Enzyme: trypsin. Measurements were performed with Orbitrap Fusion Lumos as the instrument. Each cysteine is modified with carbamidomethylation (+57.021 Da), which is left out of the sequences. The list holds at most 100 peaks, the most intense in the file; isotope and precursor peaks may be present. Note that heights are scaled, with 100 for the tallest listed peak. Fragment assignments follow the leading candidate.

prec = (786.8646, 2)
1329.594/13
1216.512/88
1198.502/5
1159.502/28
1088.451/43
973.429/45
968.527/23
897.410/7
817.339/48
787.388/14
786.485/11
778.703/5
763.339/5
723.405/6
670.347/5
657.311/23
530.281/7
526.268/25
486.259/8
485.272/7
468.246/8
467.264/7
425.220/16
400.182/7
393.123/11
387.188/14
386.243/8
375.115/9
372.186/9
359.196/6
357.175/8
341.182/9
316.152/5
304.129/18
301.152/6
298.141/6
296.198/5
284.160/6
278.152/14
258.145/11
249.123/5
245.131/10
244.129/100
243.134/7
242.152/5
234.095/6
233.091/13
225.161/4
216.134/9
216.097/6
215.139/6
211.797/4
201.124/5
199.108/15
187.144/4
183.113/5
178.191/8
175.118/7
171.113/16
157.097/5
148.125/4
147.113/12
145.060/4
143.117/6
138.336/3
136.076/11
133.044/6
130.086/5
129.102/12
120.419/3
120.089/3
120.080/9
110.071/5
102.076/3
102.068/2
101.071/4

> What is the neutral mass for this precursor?
Taking the proton mass 1.00728 off the m/z and then multiplying by 2 gives 1571.715 Da.

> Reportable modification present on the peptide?
The answer is no.

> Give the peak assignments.
120.080,imm. F
129.102,y1-H2O
130.086,y1-NH3
133.044,imm. C(cam)
143.117,LG-CO internal
145.060,b2
147.113,y1
157.097,GV internal
171.113,LG internal
216.134,a3
244.129,b3
245.131,b3 iso1
249.123,TF internal
278.152,y2
357.175,LGAD internal
375.115,CMT-H2O internal
393.123,CMT internal
425.220,y3
467.264,b6-H2O
485.272,b6
526.268,y4
657.311,b8
817.339,y6
973.429,y8
1088.451,y9
1159.502,y10
1198.502,y11-H2O
1216.512,y11
1329.594,y12

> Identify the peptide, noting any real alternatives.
{"SGVLGADGVCMTFMK": "99%"}

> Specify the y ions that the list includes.
y1, y2, y3, y4, y6, y8, y9, y10, y11 and y12.

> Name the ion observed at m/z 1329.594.
The peak at m/z 1329.594 belongs to y12, i.e. the last 12 residues (LGADGVCMTFMK), charge 1+.

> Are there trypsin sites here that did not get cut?
None.

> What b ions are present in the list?
b2, b3, b6 and b8.